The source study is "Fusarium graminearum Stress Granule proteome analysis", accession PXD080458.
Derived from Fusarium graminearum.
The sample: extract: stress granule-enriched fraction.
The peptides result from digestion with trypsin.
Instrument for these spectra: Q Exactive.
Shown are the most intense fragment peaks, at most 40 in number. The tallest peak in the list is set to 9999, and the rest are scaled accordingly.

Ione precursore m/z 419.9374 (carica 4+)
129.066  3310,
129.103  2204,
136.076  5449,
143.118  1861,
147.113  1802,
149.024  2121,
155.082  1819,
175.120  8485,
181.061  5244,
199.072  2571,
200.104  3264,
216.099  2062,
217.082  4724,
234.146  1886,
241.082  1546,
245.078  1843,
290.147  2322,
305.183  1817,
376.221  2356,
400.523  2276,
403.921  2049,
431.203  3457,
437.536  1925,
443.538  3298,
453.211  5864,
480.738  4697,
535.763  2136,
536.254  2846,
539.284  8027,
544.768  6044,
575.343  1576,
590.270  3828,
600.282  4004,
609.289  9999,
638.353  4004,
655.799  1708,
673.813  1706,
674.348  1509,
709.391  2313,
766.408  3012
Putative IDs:
* SQDEEQVRDHYDR, probability 99%
Theoretical neutral mass: 1675.7186 Da
Explained intensity: 54%
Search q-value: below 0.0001
Organism: Gibberella zeae
Order not shown by the fragments: S1-Q2, R8-D9
Peak annotations: 136.076: imm(Y), 175.120: y1, 199.072: b2-17, 216.099: b2, 217.082: internal DE-28, 245.078: internal DE, 290.147: y2, 431.203: y6(2+), 453.211: y3, 480.738: y7(2+), 535.763: y8-18(2+), 536.254: y8-17(2+), 544.768: y8(2+), 590.270: y4, 600.282: y9-18(2+), 609.289: y9(2+), 673.813: y10(2+)
Probable second peptide in the scan: AGAVYAASK, charge 2, m/z 419.23; its peaks: 129.066: b2, 147.113: y1, 200.104: b3, 234.146: y2, 305.183: y3, 376.221: y4, 539.284: y5, 638.353: y6, 709.391: y7, 766.408: y8